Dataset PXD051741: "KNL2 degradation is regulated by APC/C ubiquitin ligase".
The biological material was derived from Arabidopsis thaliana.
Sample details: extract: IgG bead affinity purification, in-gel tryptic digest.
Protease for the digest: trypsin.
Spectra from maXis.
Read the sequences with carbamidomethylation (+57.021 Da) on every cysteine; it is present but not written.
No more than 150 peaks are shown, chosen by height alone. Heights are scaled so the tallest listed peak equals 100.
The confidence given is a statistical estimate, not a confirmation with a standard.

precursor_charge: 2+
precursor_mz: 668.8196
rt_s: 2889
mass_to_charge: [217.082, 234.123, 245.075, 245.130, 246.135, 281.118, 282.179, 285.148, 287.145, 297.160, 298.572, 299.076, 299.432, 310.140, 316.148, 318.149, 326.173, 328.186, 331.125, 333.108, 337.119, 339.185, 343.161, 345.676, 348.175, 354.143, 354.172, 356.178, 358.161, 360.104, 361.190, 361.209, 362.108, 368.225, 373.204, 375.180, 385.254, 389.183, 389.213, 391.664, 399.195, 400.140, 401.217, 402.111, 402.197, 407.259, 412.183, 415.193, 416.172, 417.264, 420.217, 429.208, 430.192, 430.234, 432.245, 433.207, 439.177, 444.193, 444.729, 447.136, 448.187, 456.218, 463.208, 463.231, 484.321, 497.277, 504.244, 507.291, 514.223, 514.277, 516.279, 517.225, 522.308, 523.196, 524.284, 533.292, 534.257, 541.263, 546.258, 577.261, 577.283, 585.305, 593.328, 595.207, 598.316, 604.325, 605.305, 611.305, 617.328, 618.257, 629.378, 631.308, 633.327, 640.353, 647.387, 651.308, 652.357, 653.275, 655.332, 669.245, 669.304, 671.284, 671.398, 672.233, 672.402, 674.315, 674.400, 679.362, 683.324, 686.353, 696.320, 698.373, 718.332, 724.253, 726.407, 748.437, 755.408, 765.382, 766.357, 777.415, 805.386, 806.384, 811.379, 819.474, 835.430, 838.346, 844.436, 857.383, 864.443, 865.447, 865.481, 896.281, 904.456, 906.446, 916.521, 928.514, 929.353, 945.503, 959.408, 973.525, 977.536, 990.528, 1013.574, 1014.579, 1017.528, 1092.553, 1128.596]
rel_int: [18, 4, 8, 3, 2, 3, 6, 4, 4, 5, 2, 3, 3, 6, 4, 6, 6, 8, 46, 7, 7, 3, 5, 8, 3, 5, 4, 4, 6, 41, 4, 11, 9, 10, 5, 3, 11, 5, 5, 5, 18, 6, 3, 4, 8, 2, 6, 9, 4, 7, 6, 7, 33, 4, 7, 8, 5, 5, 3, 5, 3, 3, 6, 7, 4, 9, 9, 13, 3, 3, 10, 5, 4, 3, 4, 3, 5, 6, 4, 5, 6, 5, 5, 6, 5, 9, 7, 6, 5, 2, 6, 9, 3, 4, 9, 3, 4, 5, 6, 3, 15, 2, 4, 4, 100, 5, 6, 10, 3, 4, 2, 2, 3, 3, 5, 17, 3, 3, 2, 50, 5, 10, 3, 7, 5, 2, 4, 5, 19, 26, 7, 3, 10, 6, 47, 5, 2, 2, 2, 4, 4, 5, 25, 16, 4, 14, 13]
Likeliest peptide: DEDISPFTAVDK
Confidence in the match: firm
Other contenders: none close
Theoretical neutral mass: 1335.6194 Da | Precursor error: +3.9 ppm | Intensity explained: 16% | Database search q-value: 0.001 | Residues the ladder does not order: P6-F7, V10-K12
Fragment assignments:
ion	m/z
y7+	777.415
b3+	360.104
y8+	864.443
a2+	217.082
y10+	1092.553
y3+	361.209
b2+	245.075
y4+	432.245
y11++	611.305
y7++	389.213
y9+	977.536
y5+	533.292